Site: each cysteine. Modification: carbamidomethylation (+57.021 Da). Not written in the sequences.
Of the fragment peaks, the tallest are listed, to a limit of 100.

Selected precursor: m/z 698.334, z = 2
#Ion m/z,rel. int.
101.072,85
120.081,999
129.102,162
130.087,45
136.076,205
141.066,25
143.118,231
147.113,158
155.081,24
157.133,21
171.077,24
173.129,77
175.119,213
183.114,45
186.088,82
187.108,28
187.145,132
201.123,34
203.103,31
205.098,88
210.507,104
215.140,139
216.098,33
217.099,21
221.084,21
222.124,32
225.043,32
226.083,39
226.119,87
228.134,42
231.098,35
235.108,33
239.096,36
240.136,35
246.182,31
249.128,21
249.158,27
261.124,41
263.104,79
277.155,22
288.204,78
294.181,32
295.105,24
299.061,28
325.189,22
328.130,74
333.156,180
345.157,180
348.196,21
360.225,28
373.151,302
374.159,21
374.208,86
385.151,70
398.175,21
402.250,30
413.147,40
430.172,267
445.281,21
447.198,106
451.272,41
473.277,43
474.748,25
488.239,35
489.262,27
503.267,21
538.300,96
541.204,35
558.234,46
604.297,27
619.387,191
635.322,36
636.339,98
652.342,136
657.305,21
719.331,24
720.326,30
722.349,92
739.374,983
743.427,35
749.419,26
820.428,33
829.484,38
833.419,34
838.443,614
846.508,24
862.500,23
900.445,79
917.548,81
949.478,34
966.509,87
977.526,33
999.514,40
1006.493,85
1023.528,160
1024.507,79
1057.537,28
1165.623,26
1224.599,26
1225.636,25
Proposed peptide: [Gln->pyro-Glu]-QNFGQVSNSYIR, probability 99%
Modifications: cyclisation to pyroglutamate on the N-terminus; Molecular formula: C61H90N18O20; Theoretical neutral mass: 1394.6579 Da; Backbone bonds with an ion: 10 of 11; Precursor neutral mass: 1394.653 Da; Stretches of unproven order: Q1-N2
Fragment assignments:
101.072  imm. Q
120.081  imm. F
136.076  imm. Y
175.119  y1
186.088  internal-GQ
187.108  internal-VS
205.098  internal-FG
226.083  b2
228.134  internal-QV
249.158  internal-YI-CO
277.155  internal-YI
288.204  y2
333.156  internal-FGQ
345.157  a3
373.151  b3
413.147  b4-NH3
430.172  b4
447.198  internal-NFGQ
451.272  y3
474.748  y8-H2O 2+
503.267  y9-H2O 2+
538.300  y4
541.204  b5-NH3
558.234  b5
635.322  y5-NH3
652.342  y5
657.305  b6
722.349  y6-NH3
739.374  y6
820.428  y7-H2O
838.443  y7
949.478  y8-NH3
966.509  y8
1006.493  y9-NH3
1023.528  y9

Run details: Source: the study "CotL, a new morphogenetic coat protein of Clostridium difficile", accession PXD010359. The specimen is from Clostridioides difficile 630. Sample details: strain: 630; material: spores; extract: total spore proteins, urea 8 M. enzyme=trypsin. MS/MS on Q Exactive HF, fragmentation by HCD.